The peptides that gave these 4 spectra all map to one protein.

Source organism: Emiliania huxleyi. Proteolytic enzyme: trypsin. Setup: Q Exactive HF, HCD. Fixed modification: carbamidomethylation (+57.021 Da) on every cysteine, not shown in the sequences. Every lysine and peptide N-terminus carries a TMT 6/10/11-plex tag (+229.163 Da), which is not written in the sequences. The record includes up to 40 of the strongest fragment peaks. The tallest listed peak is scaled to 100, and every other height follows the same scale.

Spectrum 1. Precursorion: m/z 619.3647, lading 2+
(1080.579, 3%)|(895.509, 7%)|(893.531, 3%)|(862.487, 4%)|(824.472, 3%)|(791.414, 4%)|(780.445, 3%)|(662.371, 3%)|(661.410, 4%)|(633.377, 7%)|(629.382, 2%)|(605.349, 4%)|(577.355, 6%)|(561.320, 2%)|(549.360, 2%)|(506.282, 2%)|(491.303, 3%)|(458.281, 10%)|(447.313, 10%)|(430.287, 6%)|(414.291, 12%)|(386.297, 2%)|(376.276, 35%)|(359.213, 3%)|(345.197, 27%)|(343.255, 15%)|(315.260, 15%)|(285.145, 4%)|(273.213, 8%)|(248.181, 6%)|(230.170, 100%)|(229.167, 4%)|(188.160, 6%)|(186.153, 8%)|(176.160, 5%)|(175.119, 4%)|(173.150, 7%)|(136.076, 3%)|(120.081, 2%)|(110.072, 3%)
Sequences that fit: {"DLFGEAK": "near certain"}
Fragment matches:
230.170	whole tag
376.276	y1
345.197	b1
458.281	b2
447.313	y2
633.377	y4
430.287	a2
577.355	a3
605.349	b3
791.414	b5
893.531	y6
662.371	b4
780.445	y5
120.081	F immonium

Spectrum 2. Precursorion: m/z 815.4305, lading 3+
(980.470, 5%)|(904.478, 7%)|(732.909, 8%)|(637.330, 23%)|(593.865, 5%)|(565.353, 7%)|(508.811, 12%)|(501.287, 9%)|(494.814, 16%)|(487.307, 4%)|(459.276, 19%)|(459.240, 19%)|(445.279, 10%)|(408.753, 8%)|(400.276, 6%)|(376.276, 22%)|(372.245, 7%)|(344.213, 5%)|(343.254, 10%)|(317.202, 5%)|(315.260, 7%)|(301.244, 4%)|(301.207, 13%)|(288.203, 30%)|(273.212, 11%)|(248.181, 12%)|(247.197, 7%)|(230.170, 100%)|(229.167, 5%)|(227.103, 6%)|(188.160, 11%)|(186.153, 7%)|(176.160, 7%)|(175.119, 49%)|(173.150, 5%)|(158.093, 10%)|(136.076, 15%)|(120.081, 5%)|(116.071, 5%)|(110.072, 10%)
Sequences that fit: {"NDKTVIGYDEVDYAIDR": "near certain"}
Fragment matches:
230.170	whole tag
175.119	y1
637.330	y5
459.276	b4++
459.240	b2
136.076	Y immonium
508.811	b5++
158.093	y1-NH3
408.753	b3++
732.909	b9++
565.353	b6++
904.478	b12++
344.213	b1
593.865	b7++
980.470	y8

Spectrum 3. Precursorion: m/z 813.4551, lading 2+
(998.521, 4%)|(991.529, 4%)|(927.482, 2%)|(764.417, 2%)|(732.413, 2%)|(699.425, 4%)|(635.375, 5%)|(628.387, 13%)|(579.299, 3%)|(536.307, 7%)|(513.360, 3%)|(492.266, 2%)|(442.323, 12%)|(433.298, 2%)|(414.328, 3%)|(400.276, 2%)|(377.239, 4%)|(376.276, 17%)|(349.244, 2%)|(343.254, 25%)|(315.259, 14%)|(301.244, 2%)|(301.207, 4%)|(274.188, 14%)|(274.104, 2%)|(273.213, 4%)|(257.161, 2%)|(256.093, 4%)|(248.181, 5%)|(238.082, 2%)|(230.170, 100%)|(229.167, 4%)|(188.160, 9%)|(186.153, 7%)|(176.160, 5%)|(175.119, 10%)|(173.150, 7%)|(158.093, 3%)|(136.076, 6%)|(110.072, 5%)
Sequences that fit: {"LVADAYEVCK": "near certain"}
Fragment matches:
230.170	whole tag
343.254	b1
376.276	y1
315.259	a1
628.387	b4
442.323	b2
536.307	y2
136.076	Y immonium
635.375	y3
991.529	b7
699.425	b5
998.521	y6
414.328	a2
513.360	b3
764.417	y4
927.482	y5

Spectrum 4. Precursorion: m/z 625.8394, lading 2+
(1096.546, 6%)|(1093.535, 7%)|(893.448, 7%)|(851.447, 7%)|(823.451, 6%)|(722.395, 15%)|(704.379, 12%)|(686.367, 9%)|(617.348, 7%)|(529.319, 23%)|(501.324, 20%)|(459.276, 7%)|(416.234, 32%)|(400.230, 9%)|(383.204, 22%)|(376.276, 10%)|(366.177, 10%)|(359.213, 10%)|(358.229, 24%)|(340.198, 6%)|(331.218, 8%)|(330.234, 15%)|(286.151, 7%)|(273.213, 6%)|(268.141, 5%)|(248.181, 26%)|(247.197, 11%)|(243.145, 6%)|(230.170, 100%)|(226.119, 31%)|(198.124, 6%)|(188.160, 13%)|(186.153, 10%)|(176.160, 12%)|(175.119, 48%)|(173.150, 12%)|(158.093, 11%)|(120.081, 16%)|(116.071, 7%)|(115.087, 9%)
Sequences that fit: {"QTGTSFPQR": "near certain"}
Fragment matches:
230.170	whole tag
175.119	y1
358.229	b1
383.204	y3-NH3
120.081	F immonium
330.234	a1
704.379	b5
158.093	y1-NH3
400.230	y3
686.367	b5-H2O
617.348	b4
851.447	b6
286.151	y2-NH3
459.276	b2
893.448	y8
823.451	a6

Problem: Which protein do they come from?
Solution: ATP-dependent metalloprotease FtsH (EMIHUDRAFT_416950, R1BCR3).

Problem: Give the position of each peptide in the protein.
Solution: DLFGEAK (286-292), NDKTVIGYDEVDYAIDR (429-445), QTGTSFPQR (453-461), LVADAYEVCK (606-615).

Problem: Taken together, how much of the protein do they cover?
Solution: 43 of 669 amino acid residues (6%).